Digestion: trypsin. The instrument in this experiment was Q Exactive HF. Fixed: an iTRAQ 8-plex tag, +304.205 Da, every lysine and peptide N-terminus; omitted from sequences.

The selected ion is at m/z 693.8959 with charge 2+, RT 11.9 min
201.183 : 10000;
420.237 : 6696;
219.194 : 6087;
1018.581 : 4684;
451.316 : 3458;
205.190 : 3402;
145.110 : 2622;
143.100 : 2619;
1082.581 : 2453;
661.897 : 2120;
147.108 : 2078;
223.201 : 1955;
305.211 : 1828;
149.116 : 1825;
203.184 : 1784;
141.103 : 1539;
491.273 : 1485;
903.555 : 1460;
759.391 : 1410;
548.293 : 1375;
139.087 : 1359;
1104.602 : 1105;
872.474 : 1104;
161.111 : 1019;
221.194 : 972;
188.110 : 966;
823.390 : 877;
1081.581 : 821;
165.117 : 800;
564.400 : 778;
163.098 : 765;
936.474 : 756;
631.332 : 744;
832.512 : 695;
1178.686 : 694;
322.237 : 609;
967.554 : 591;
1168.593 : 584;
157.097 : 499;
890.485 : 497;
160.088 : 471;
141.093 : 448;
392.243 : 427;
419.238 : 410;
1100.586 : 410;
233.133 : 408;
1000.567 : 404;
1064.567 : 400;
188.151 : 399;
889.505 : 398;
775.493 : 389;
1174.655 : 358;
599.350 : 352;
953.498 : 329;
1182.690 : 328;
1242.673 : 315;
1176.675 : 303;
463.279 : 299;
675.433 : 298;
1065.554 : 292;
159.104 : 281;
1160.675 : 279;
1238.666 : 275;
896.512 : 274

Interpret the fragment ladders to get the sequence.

The precursor at m/z 693.8959 with charge 2+ has a neutral mass of 1385.777 Da.

y series, C-terminal residue first, counted from water plus a proton (19.018):
y1 451.316: +432.298 = K(+304.21)
y2 564.400: +113.084 = L/I
y? 896.512: +332.112 = unidentified residues
y? 967.554: +71.042 = A
From the end of the y ladder to the whole peptide (MH+): 419.23 = D with the terminal +304.21

For the b series, read from the N-terminus and start from a proton (1.007):
b1 420.237: +419.230 = D with the terminal +304.21
b2 491.273: +71.036 = A
b3 548.293: +57.020 = G
b5 823.390: +275.097 = a gap that may be M(+15.99) + Q (this step gives no order)
b6 936.474: +113.084 = L/I
Last b -> MH+ - H2O (whole peptide): 432.30 = K(+304.21)

The steps fix DAG[275.097]LK, where a mass stands for residues that they leave open. Each L may be isoleucine.

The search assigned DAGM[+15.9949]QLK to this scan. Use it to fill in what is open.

The gap of 275.097 is M[+15.9949]Q, calculated 275.094.
Its calculated mass is 1385.780 Da, and the precursor gives 1385.777.

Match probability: 99%
Interpreted peaks: 305.211 tag ion; 392.243 a1; 420.237 b1; 451.316 y1; 463.279 a2; 491.273 b2; 548.293 b3; 564.400 y2; 631.332 b4-CH4SO; 661.897 parent-CH4SO^2; 675.433 y3-NH3; 759.391 b5-CH4SO; 775.493 y4-CH4SO; 823.390 b5; 832.512 y5-CH4SO; 872.474 b6-CH4SO; 896.512 y5; 903.555 y6-CH4SO; 936.474 b6; 967.554 y6